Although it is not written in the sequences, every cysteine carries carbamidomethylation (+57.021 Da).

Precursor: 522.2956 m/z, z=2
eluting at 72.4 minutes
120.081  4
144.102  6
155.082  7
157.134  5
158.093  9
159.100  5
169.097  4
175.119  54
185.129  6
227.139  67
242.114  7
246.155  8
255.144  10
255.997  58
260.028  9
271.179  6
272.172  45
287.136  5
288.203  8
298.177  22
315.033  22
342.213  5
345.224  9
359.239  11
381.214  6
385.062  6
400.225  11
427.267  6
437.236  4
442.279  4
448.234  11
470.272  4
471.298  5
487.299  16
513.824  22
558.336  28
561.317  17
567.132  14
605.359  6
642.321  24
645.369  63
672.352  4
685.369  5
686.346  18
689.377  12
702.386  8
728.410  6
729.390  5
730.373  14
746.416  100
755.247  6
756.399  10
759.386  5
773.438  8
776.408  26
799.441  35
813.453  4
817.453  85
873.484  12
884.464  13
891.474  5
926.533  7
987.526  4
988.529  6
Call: (+42.01)-AIATSAQLAR
Est. probability: 99%
Alternatives: none
Calculated mass: 1042.5771 Da; Intensity explained: 53%; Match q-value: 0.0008; Source protein: Embryonal Fyn-associated substrate (Efs, Q64355); Taxon: Mus musculus; Measured neutral mass: 1042.577 Da
Peak labels: 157.134 -> int IA-CO | 158.093 -> y1-NH3 | 175.119 -> y1 | 185.129 -> int IA | 227.139 -> b2 | 246.155 -> y2 | 287.136 -> int SAQ | 298.177 -> b3 | 342.213 -> y3-NH3 | 359.239 -> y3 | 381.214 -> b4-H2O | 400.225 -> y8-H2O++ | 470.272 -> y4-NH3 | 487.299 -> y4 | 558.336 -> y5 | 645.369 -> y6 | 728.410 -> y7-H2O | 729.390 -> y7-NH3 | 746.416 -> y7 | 799.441 -> y8-H2O | 817.453 -> y8

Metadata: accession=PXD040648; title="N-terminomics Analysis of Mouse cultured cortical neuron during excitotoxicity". The sample material stems from Mus musculus. Proteins were digested with trypsin. Fragment spectra were generated by HCD and measured on LTQ Orbitrap.